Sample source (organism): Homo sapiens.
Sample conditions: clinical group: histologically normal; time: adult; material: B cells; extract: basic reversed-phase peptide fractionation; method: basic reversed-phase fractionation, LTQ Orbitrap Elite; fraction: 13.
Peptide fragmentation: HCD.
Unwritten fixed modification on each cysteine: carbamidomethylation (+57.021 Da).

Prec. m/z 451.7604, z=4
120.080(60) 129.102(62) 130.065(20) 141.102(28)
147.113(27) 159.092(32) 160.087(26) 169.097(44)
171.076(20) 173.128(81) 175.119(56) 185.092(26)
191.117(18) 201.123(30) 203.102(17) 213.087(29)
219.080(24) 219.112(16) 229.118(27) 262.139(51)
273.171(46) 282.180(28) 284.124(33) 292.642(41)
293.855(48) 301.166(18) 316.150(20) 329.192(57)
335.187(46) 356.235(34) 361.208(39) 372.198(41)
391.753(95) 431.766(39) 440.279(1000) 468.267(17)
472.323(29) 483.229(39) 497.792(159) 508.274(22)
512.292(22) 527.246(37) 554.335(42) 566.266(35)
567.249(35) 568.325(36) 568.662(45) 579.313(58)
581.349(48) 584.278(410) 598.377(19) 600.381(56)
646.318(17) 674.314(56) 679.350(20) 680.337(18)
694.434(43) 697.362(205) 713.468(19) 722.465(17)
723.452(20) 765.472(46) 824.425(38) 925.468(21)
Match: TNRPDILDPALLRPGR (prob. 45%) / TNRPDIIDPAILRPGR (prob. 45%) / TNRPDLLDPALLRPGR (prob. 10%)
Fragment ions, assuming the first:
141.102 int. PA-CO
169.097 int. PA
175.119 y1+
185.092 int. PD-CO
201.123 int. DI-CO
213.087 int. PD
229.118 int. DI
282.180 int. PAL
284.124 int. DPA
292.642 b5++
293.855 y8+++
329.192 y3+
356.235 y6++
372.198 b3+
391.753 y7++
431.766 y8-NH3++
440.279 y8++
468.267 y4-NH3+
483.229 int. NRPD
497.792 y9++
554.335 y10++
566.266 b5-H2O+
567.249 b5-NH3+
568.325 y15+++
568.662 y15+++ 13C
581.349 y5-NH3+
584.278 b5+
598.377 y5+
679.350 b6-H2O+
680.337 b6-NH3+
694.434 y6-NH3+
697.362 b6+
765.472 y7-NH3+
925.468 b8+